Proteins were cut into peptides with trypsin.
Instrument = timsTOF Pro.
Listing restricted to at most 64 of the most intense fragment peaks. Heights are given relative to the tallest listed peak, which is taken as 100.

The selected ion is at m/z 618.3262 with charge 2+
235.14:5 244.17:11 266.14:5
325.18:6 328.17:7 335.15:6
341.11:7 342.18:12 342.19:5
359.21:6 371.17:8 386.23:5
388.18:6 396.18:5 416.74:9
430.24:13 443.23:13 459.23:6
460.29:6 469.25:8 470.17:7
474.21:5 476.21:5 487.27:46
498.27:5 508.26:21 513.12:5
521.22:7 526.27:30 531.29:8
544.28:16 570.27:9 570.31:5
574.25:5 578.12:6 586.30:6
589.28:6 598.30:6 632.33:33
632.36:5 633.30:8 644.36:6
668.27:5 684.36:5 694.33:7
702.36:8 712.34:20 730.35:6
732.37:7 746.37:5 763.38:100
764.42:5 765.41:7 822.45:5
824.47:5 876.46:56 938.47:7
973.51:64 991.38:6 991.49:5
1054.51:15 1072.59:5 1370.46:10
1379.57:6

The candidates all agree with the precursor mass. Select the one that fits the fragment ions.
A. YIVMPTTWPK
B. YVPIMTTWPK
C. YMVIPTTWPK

Best fit: B

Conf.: high, 99%
Annotation: 763.38 = y(6)+ | 973.51 = y(8)+ | 876.46 = y(7)+ | 487.27 = y(8)++ | 632.33 = y(5)+ | 544.28 = internal PIMTT | 430.24 = y(3)+ | 443.23 = internal PIMT | 342.18 = b(3)-H2O+ | 244.17 = y(2)+ | 531.29 = y(4)+ | 730.35 = internal PIMTTW | 586.30 = b(5)-H2O+ | 235.14 = a(2)+ | 1072.59 = y(9)+